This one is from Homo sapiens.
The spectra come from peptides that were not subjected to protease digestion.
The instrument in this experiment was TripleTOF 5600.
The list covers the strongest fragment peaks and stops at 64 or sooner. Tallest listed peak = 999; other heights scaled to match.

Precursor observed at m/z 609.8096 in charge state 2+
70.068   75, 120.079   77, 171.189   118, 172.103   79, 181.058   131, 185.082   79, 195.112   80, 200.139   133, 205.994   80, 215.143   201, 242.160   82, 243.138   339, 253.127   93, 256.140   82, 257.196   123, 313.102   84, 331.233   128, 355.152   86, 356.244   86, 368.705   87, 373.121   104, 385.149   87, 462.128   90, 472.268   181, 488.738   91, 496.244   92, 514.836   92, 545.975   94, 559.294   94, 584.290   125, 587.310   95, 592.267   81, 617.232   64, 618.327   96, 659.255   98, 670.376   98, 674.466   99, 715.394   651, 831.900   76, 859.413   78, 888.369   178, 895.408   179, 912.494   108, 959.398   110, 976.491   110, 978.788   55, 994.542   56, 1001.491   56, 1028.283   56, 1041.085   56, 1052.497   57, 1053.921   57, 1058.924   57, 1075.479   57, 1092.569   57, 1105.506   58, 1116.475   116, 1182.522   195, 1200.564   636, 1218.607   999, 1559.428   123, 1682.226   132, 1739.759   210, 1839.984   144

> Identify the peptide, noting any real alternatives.
LENM[+15.9949]PSAEAKL - 0.99

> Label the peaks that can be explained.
[(331.233, "y3"), (715.394, "y7"), (976.491, "y9"), (488.738, "y9++"), (1105.506, "y10"), (243.138, "b2"), (888.369, "b8"), (959.398, "b9"), (895.408, "b9-CH4SO"), (215.143, "a2"), (70.068, "Imm-P")]

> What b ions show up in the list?
b2, b8 and b9.